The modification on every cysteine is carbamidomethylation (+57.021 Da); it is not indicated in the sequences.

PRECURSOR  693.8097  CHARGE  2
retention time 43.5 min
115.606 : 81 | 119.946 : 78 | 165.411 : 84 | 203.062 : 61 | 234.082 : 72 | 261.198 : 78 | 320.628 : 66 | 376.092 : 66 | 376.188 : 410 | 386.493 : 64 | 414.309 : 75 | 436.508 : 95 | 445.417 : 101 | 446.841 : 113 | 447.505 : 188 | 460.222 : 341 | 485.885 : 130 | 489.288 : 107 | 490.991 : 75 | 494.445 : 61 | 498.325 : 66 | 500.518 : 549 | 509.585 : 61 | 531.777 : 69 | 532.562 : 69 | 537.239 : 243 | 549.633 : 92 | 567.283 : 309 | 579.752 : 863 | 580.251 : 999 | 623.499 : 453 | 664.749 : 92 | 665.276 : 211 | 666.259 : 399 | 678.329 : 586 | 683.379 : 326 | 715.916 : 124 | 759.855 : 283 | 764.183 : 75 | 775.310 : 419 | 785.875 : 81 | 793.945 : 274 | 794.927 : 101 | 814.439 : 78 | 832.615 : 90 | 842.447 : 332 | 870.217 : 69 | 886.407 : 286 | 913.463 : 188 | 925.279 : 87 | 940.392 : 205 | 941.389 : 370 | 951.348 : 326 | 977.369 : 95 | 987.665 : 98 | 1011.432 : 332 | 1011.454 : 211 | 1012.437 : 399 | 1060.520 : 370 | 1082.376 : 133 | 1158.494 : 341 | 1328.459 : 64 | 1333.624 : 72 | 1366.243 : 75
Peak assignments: y7 at 940.392; y8 +A at 1011.432; y9 +F at 1158.494; y9 2+ at 579.752; b3 +DLF at 376.188; y5-H3PO4 at 567.283; y6-H2O at 775.310; y8-H3PO4 at 913.463; y9-H3PO4 at 1060.520; y9 2+ iso1 at 580.251; y8 iso1 at 1012.437
First choice: DLFAFQES(+79.97)PPR (probable)
Modified residues: phosphorylation on S8
Calculated monoisotopic mass: 1385.6017 Da
Matched intensity: 36%
From protein: Serine/threonine-protein kinase Nek4 (NEK4, P51957)
Protein positions: 556-566
Species: Homo sapiens
Order taken from the database: D1-L2, F5-R11

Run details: The sample comes from Homo sapiens. The sample: strain: HEK293T; material: cell lysate; extract: TiO2 phosphopeptide enrichment; genotype: GFP only (control). The digest was prepared with trypsin.